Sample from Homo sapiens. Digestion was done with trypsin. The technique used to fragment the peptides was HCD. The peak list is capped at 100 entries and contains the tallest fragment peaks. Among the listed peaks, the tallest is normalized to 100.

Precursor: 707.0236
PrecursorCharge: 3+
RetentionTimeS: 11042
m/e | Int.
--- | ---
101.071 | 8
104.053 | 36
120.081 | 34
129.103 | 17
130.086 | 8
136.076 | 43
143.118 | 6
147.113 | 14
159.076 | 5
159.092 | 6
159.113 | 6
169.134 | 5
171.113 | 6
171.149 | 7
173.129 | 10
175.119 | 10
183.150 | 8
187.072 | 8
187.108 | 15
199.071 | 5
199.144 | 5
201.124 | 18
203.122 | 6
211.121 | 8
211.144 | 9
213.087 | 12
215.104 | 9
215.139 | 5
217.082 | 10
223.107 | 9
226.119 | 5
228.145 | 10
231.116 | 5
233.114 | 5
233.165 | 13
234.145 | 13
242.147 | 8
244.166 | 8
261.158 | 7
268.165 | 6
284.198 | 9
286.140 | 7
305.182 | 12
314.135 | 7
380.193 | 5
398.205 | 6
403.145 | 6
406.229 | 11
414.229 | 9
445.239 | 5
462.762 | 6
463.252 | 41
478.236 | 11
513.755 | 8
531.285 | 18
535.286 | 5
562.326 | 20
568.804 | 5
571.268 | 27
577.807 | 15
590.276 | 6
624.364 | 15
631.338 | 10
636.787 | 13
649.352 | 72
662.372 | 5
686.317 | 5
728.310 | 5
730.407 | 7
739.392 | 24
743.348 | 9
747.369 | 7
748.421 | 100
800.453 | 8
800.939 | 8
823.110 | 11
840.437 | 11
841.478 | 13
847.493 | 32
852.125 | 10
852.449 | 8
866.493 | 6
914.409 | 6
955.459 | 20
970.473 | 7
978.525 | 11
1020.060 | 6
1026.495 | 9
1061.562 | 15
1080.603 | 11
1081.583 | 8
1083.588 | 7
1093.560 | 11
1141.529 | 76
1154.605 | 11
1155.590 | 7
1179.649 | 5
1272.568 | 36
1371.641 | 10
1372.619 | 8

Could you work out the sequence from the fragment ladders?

Precursor m/z = 707.0236, charge = 3+, neutral mass = 2118.049 Da.

Here is the y series, read from the C-terminus and starting from water plus a proton (19.018):
y1 147.113: +128.095 = K
y2 234.145: +87.032 = S
y3 305.182: +71.037 = A
y4 406.229: +101.047 = T
y5 463.252: +57.023 = G
y6 562.326: +99.074 = V
y7 649.352: +87.026 = S
y8 748.421: +99.069 = V
y9 847.493: +99.072 = V
y10 978.525: +131.032 = M
y11 1093.560: +115.035 = D
Interval from the last y ion to the full peptide (MH+): 1025.50 = residues not identified by this step

Stepping through the b ions from the N-terminus, beginning from a proton (1.007):
b2 228.145: +227.138 = a gap, perhaps A + R, or L/I + N, or Q + V
b3 414.229: +186.084 = W
b5 624.364: +210.135 = a gap, perhaps L/I + P
b6 739.392: +115.028 = D
b7 840.437: +101.045 = T
b8 955.459: +115.022 = D
b9 1026.495: +71.036 = A
b10 1141.529: +115.034 = D
b11 1272.568: +131.039 = M
b12 1371.641: +99.073 = V

From these steps alone: [227.138]W[210.135]DTDADMVVSVGTASK.

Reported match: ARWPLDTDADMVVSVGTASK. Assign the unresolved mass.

The gap of 227.138 is AR, calculated 227.138.
The gap of 210.135 is PL, calculated 210.137.
Total: 2118.042 Da calculated, 2118.049 Da from the precursor.

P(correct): 0.99
Peak assignments: imm M = 104.053; y1-H2O = 129.103; y1-NH3 = 130.086; y1 = 147.113; int(GT) = 159.076; imm W = 159.092; int(VS-CO) = 159.113; int(VV-CO) = 171.149; int(PL-CO) = 183.150; int(DA) = 187.072; int(VS) = 187.108; int(DT-H2O) = 199.071; int(VV) = 199.144; int(MV-CO) = 203.122; b2-NH3 = 211.121; int(PL) = 211.144; int(DT) = 217.082; b2 = 228.145; int(MV) = 231.116; y2 = 234.145; y3 = 305.182; int(DTDA) = 403.145; y4 = 406.229; b3 = 414.229; y5-H2O = 445.239; y5 = 463.252; b8(2+) = 478.236; b9(2+) = 513.755; y6 = 562.326; b10(2+) = 571.268; b5 = 624.364; y7-H2O = 631.338; b11(2+) = 636.787; y7 = 649.352; b12(2+) = 686.317; y8-H2O = 730.407; b6 = 739.392; y8 = 748.421; b7 = 840.437; y9 = 847.493; b8 = 955.459; y10 = 978.525; b9 = 1026.495; y11 = 1093.560; b10 = 1141.529; b11 = 1272.568; b12 = 1371.641